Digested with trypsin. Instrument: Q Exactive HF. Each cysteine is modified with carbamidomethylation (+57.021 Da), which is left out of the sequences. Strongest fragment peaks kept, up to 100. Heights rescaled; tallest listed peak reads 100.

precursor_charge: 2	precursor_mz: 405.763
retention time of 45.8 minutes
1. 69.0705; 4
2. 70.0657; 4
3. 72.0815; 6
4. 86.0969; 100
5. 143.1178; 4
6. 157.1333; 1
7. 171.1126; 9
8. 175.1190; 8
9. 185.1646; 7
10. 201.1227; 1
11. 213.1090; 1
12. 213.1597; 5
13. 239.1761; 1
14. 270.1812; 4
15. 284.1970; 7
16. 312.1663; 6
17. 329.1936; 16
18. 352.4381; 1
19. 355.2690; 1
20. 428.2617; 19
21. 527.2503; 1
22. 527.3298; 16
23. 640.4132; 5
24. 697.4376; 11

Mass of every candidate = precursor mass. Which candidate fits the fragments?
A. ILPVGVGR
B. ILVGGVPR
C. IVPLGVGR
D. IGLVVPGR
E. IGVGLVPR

Candidate D, IGLVVPGR. Matches among the b and y ions: 2 for A, 3 for B, 3 for C, 8 for D and 5 for E.

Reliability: 0.99
Annotated peaks: 175.1190: y1; 329.1936: y3; 428.2617: y4; 527.3298: y5; 640.4132: y6; 697.4376: y7; 171.1126: b2; 284.1970: b3; 312.1663: y3-17; 143.1178: a2; 185.1646: internal-LV-28; 213.1597: internal-LV; 270.1812: internal-GLV; 70.0657: immonium P; 72.0815: immonium V; 86.0969: immonium L/I